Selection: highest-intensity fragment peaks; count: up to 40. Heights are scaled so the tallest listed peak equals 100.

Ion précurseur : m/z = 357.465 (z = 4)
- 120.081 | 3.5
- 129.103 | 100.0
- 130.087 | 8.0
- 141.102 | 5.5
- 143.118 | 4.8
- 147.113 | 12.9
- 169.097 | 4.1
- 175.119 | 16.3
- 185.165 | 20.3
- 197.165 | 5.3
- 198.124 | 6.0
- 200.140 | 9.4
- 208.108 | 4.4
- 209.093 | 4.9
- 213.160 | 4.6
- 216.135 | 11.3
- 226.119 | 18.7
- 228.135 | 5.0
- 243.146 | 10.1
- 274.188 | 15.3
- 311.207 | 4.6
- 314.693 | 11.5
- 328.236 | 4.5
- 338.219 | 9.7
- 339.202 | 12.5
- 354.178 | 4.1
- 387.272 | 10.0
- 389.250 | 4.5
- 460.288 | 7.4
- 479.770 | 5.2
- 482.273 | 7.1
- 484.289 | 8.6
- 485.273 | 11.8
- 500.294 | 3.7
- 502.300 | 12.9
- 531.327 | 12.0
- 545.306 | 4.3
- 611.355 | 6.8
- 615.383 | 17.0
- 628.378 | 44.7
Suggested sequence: KNILDSKPAANKK
Confidence: almost certain
Other possibilities: none close
Calculated monoisotopic mass: 1425.8304 Da
Intensity explained: 59%
Bond coverage: 7 of 12
Protein match: Coronin-1C (Coro1c, Q9WUM4)
Location: 407-419
Species: Mus musculus
Neutral mass: 1425.831 Da
Interpreted peaks:
129.103	y1-H2O
130.087	y1-NH3
147.113	y1
226.119	b2-NH3
243.146	b2
314.693	y6²⁺
328.236	a3
338.219	b3-H2O
339.202	b3-NH3
354.178	int(PAAN)
389.250	y3
460.288	y4
479.770	y9²⁺
482.273	int(PAANK)
531.327	y5
611.355	y6-NH3
628.378	y6

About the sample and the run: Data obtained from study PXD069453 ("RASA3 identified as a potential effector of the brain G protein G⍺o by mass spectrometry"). The sample under study is from Mus musculus. The study asks whether activated Gαo directly binds effector proteins in the brain. Gαo complexes were immunopurified from mouse brain lysates pretreated with GDP or GTPγS, with control IgG immunoprecipitations as negative controls, in triplicate, and analysed by LC-MS/MS to find proteins enriched with active Gαo. Experimental condition: material: whole brain lysate immunoprecipitate; treatment: control IgG IP; extract: gel plug in-gel tryptic digest. The protein sample was treated with trypsin for digestion. The data come from Q Exactive Plus.